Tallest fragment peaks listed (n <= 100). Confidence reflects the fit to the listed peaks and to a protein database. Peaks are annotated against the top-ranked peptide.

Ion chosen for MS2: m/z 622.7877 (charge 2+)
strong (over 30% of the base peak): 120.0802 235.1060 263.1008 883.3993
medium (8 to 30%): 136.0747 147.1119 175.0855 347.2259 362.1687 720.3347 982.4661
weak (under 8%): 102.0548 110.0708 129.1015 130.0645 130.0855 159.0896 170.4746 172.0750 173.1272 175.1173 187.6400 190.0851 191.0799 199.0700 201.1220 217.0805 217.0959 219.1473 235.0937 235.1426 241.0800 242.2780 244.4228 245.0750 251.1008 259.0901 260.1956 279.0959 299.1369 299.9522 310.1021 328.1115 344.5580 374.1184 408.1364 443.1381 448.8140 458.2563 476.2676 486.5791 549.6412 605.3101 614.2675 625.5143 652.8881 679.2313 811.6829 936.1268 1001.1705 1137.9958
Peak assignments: {"147.1119": "y1", "260.1956": "y2", "347.2259": "y3", "476.2676": "y4", "605.3101": "y5", "720.3347": "y6", "883.3993": "y7", "982.4661": "y8", "263.1008": "b2", "362.1687": "b3", "129.1015": "y1-H2O", "130.0855": "y1-NH3", "458.2563": "y4-H2O", "235.1060": "a2", "614.2675": "precursor-NH3^2+", "173.1272": "int SL-CO", "199.0700": "int ES-H2O", "201.1220": "int SL", "217.0805": "int ES", "241.0800": "int EE-H2O", "245.0750": "int DE", "251.1008": "int YD-CO", "259.0901": "int EE", "279.0959": "int YD", "374.1184": "int DEE", "408.1364": "int YDE", "102.0548": "imm E", "120.0802": "imm F", "136.0747": "imm Y"}
Plausible peptides:
* DFVYDEESLK, 99%
Modifications: none
Elemental formula: C56H81N11O21
Calculated monoisotopic mass: 1243.5608 Da
Error: -0.0 ppm
Matched intensity: 84%
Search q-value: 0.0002
Organism: Brugia malayi

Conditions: Sample source (organism): Brugia malayi. The sample: material: whole worms; time: adult female; treatment: PNGase F deglycosylation in 18O water; extract: total tryptic peptides (no enrichment). Protein cleavage by trypsin. Which instrument and fragmentation? Q Exactive and HCD.